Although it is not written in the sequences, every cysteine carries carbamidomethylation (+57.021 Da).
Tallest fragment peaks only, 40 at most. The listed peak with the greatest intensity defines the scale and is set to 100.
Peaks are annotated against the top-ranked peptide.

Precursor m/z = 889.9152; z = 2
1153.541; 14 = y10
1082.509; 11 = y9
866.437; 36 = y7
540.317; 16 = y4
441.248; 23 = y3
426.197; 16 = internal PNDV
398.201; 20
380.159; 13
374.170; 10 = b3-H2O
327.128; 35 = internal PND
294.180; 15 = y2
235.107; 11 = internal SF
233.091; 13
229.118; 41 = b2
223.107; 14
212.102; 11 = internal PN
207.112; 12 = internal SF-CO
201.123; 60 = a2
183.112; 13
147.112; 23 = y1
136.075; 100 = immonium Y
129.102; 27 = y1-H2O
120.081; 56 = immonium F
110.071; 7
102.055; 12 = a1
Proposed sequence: EVYSFASEPNDVFFK, very strong
Modified residues: none | Formula: C84H115N17O26 | Monoisotopic mass: 1777.8199 Da | Precursor error: -2.3 ppm | Explained intensity: 87% | Bond coverage: 8 of 14 | Protein match: Collagen alpha-3(VI) chain (COL6A3, A0A5F5PTP6) | Organism: Equus caballus | Neutral mass: 1777.816 Da

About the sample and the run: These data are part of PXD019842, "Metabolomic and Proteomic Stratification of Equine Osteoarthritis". Source species: Equus caballus. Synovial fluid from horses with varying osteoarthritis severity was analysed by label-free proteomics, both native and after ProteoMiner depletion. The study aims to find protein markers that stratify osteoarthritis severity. Sample conditions: material: synovial fluid; extract: ProteoMiner depleted. Protein cleavage by trypsin. Instrument for these spectra: Q Exactive.